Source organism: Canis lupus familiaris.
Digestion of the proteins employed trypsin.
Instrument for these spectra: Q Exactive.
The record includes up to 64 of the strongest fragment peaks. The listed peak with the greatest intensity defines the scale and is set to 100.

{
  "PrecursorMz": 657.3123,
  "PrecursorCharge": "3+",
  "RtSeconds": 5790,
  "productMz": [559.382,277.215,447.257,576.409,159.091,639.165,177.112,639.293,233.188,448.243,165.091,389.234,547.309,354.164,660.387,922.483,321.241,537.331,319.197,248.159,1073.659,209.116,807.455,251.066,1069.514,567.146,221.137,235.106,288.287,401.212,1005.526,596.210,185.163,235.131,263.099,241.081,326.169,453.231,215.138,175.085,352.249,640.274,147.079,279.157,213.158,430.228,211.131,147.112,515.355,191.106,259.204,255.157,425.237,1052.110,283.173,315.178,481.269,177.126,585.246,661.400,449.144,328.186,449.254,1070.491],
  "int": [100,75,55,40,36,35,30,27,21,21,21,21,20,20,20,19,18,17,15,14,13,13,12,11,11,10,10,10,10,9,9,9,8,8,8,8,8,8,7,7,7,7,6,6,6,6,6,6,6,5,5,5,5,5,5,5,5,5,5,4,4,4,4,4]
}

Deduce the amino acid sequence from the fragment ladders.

Precursor record: m/z 657.3123 | charge 3+ | neutral mass 1968.915 Da.

y ladder from the C-terminus, baseline water + proton = 19.018:
y1 147.112: +128.094 = K
y2 248.159: +101.047 = T
y3 319.197: +71.038 = A
y4 448.243: +129.046 = E
y5 547.309: +99.066 = V
y6 660.387: +113.078 = L/I
y7 807.455: +147.068 = F
y8 922.483: +115.028 = D
y9 1069.514: +147.031 = M(+15.99)
Subtracting the last y ion from MH+: 900.41 = a gap that this step does not resolve

b ladder as read from the N-terminus, with a proton (1.007) as the base:
b2 241.081: +240.074 = a gap that may be C + H (this step gives no order)
b3 354.164: +113.083 = L/I
b4 453.231: +99.067 = V

Given the precursor mass, the b ion at 453.231 and the y ion at 1069.514 break bonds that are 448.18 apart: a gap that this step does not resolve

Putting the steps together: <240.074>LV<448.18>M(ox)DFLVEATK. This is not a full sequence. Leu and Ile weigh the same, so both are written L.

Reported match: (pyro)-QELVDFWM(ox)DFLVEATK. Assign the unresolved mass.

(pyro)-QE accounts for the 240.074 gap (calc. 240.075).
DFW accounts for the 448.18 gap (calc. 448.175).
Peptide mass: 1968.918 Da (calculated).

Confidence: 0.99
Assigned peaks: 147.112 y1, 159.091 W immonium, 241.081 b2, 248.159 y2, 319.197 y3, 326.169 a3, 328.186 internal LVD, 354.164 b3, 425.237 a4, 430.228 y4-18, 448.243 y4, 449.144 internal WM(ox)D, 453.231 b4, 547.309 y5, 596.210 internal DFWM(ox), 660.387 y6, 807.455 y7, 922.483 y8, 1005.526 y9-64, 1069.514 y9